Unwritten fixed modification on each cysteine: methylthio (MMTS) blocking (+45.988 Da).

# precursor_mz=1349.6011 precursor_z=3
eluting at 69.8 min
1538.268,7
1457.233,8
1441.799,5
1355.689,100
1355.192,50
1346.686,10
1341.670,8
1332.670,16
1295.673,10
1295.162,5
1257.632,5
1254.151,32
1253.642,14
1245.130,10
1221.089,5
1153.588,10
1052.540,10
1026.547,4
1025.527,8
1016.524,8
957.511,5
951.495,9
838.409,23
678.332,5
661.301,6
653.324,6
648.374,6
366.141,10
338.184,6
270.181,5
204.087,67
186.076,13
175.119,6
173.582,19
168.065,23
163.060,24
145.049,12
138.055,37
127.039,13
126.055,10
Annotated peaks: 175.12 y1 +R, 338.18 y2 +Y, 653.32 y5 +SVE, 838.41 y7 +GQ, 951.50 y8 +L, 1052.54 y9 +T, 1153.59 y10 +T, 270.18 b3 +GLV, 678.33 b6 +MNY, 1025.53 b9 +PHI, 661.30 b6-17, 138.06 HexNAc fragment, 168.07 HexNAc-2H2O, 186.08 HexNAc-H2O, 204.09 HexNAc, 366.14 HexHexNAc, 1253.64 Y0^2, 1355.19 Y1^2, 1254.15 Y0^2 iso1, 1355.69 Y1^2 iso1
Best match: GLVMNYPHITN[+1540.5285]LTTLGQSVEYR, 0.90
Molecular formula: C169H272N32O79S
Backbone bonds with an ion: 10 of 21
Source protein: Carboxypeptidase D (Cpd, O89001)
Residues: 942-963
Protein's organism: Mus musculus

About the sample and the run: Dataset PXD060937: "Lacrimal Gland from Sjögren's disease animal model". The specimen is from Mus musculus. Proteolytic enzyme: trypsin. These are HCD spectra acquired on Orbitrap Fusion ETD.